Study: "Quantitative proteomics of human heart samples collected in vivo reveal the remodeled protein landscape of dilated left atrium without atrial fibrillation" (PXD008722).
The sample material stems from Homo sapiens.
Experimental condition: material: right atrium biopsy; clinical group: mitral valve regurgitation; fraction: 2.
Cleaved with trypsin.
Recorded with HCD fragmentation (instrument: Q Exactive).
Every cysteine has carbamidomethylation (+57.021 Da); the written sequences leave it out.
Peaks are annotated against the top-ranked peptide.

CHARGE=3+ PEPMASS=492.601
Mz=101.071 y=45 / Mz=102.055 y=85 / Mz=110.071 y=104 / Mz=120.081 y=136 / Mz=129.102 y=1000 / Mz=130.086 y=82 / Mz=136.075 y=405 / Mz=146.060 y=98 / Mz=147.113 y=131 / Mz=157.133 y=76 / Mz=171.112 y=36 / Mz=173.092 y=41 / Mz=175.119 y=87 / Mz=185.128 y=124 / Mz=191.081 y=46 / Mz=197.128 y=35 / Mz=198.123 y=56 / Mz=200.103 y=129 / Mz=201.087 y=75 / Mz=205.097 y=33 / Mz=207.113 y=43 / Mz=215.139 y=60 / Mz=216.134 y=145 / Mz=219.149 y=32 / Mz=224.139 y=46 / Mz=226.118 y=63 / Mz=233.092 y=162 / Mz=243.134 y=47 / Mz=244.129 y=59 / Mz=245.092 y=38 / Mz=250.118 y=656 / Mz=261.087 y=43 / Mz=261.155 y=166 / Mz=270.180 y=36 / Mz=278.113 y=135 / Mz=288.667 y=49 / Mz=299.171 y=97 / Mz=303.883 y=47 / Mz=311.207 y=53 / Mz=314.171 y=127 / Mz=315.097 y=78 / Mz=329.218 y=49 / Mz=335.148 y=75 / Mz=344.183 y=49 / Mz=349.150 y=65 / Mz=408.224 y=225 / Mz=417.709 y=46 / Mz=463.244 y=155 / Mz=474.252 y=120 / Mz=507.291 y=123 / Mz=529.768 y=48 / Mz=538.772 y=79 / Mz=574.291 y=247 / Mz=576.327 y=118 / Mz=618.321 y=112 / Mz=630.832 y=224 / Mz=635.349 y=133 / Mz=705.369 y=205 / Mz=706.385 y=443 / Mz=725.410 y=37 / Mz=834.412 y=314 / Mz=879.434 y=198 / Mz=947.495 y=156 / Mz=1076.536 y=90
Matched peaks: [(102.06, "E immonium"), (175.12, "y1"), (198.12, "b2-H2O"), (216.13, "b2"), (288.67, "y4²⁺"), (311.21, "b3-H2O"), (314.17, "internal LAE"), (329.22, "b3"), (335.15, "y2"), (344.18, "y5-H2O²⁺"), (417.71, "y6²⁺"), (463.24, "y3"), (474.25, "y7²⁺"), (529.77, "y8-H2O²⁺"), (538.77, "y8²⁺"), (574.29, "y9²⁺"), (576.33, "y4"), (630.83, "y10²⁺"), (705.37, "y5"), (834.41, "y6"), (947.50, "y7"), (1076.54, "y8")]
What it could be:
  SKLAEIEEIKCR	0.99
PTMs: only the fixed ones
Share of listed intensity explained: 31%
Measured neutral mass: 1474.781 Da
Another precursor seems to contribute: NYAQVFNK/2 at m/z 492.25, with y1 147.11, y2 261.16, b2 278.11, b3 349.15, y3 408.22, y4 507.29, y5 635.35, y6 706.39